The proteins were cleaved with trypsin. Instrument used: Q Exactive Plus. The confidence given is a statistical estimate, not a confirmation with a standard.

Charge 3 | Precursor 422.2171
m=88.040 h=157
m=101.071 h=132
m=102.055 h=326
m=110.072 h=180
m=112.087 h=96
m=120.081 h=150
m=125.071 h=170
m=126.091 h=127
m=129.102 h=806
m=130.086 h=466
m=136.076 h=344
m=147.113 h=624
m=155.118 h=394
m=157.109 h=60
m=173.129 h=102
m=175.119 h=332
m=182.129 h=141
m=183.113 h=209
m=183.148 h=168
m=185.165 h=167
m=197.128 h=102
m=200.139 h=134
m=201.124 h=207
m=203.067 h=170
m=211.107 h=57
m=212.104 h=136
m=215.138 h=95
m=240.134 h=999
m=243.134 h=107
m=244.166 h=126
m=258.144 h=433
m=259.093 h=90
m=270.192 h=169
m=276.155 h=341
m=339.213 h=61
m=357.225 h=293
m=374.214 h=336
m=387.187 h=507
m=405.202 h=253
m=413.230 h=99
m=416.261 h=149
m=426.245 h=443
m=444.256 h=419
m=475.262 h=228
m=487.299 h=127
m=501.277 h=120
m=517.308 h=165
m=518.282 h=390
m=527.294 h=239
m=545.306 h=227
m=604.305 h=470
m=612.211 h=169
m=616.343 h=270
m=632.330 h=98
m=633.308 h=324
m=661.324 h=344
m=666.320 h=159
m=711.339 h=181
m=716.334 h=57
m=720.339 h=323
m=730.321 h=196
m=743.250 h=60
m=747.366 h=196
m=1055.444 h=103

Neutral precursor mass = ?
Computed: 1263.629 Da. Method: (m/z − 1.00728) × 3.

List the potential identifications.
RLSSTSDIEEK [0.99]

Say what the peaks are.
147.11 -> y1, 276.16 -> y2, 405.20 -> y3, 518.28 -> y4, 633.31 -> y5, 720.34 -> y6, 270.19 -> b2, 357.23 -> b3, 444.26 -> b4, 545.31 -> b5, 632.33 -> b6, 747.37 -> b7, 129.10 -> y1-H2O, 130.09 -> y1-NH3, 258.14 -> y2-H2O, 387.19 -> y3-H2O, 339.21 -> b3-H2O, 426.25 -> b4-H2O, 527.29 -> b5-H2O, 416.26 -> a4, 517.31 -> a5, 88.04 -> imm(D), 102.06 -> imm(E), 112.09 -> imm(R-NH3)

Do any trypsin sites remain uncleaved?
1, on the C-terminal side of R1.

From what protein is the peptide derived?
Protein phosphatase 1 regulatory subunit 12B (Ppp1r12b, Q8BG95), residues 500 to 510.